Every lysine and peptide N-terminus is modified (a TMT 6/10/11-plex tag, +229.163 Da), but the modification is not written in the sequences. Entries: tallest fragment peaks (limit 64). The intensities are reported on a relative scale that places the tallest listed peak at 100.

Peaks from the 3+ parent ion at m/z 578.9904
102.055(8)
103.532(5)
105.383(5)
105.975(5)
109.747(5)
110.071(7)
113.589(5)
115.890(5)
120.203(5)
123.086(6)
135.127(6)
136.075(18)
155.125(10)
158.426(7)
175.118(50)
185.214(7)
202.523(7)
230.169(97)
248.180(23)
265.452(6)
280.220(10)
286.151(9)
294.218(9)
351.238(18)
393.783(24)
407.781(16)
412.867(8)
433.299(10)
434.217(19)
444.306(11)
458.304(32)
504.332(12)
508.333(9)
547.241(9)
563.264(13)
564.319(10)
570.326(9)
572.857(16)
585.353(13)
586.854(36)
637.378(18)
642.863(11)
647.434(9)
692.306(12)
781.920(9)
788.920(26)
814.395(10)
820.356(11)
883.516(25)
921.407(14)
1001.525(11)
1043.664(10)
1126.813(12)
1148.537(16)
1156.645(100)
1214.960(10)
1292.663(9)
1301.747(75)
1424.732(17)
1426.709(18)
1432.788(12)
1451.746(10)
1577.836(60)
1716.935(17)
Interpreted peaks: 175.118 (y1 +R) | 434.217 (y3 +MQ) | 563.264 (y4 +E) | 692.306 (y5 +E) | 820.356 (y6 +Q) | 921.407 (y7 +T) | 1148.537 (y9 +NL) | 294.218 (b1^2 +K) | 351.238 (b2^2 +N) | 407.781 (b3^2 +L) | 458.304 (b4^2 +T) | 1043.664 (b5 +Q) | 586.854 (b6^2 +E) | 1301.747 (b7 +E) | 1432.788 (b8 +M) | 286.151 (y2-NH3) | 642.863 (b7-NH3^2) | 102.055 (immonium E) | 230.169 (whole tag)
Peptide call: KNLTQEEMQR (firm)
Chemical formula: C67[13C]8H129N19[15N]2O23S
Bonds covered: 9 of 9
Protein: Eukaryotic translation initiation factor 3 subunit A (EIF3A, A0A8C0Z702)
Protein positions: 308-317
Measured neutral mass: 1733.949 Da

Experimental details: Organism(s): Canis lupus familiaris. Sample conditions: strain: MDCK-II. enzyme=trypsin. Mass spectrometer: Orbitrap Fusion Lumos.